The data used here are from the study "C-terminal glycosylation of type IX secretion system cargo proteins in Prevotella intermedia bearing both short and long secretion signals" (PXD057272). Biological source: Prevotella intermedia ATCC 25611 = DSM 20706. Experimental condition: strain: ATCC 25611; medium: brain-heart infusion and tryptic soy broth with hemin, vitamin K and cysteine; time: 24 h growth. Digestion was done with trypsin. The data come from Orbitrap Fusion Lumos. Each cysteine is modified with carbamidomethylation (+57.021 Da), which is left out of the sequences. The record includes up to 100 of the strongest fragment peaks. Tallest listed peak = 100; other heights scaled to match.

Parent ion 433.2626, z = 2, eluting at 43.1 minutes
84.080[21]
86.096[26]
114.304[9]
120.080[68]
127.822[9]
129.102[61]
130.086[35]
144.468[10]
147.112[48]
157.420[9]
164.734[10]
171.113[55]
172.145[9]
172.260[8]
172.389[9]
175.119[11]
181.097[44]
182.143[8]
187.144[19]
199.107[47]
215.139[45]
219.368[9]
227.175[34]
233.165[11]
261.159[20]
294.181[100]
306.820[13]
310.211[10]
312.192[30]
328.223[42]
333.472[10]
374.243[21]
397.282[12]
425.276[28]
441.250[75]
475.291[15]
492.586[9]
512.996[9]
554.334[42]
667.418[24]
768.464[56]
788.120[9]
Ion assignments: 147.112 y1 | 294.181 y2 | 441.250 y3 | 554.334 y4 | 667.418 y5 | 768.464 y6 | 199.107 b2 | 312.192 b3 | 425.276 b4 | 129.102 y1-H2O | 130.086 y1-NH3 | 181.097 b2-H2O | 171.113 a2 | 397.282 a4 | 187.144 int. TI-CO | 215.139 int. TI | 227.175 int. IL | 233.165 int. LF-CO | 261.159 int. LF | 310.211 int. TIL-H2O | 328.223 int. TIL | 374.243 int. ILF | 475.291 int. TILF | 84.080 imm K-NH3 | 86.096 imm L/I | 120.080 imm F
Matches: {"PTILFFK": 0.99}
Modifications: none; Theoretical neutral mass: 864.5109 Da; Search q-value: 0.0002; From protein: Thioredoxin (trxA, A0A0H5B082)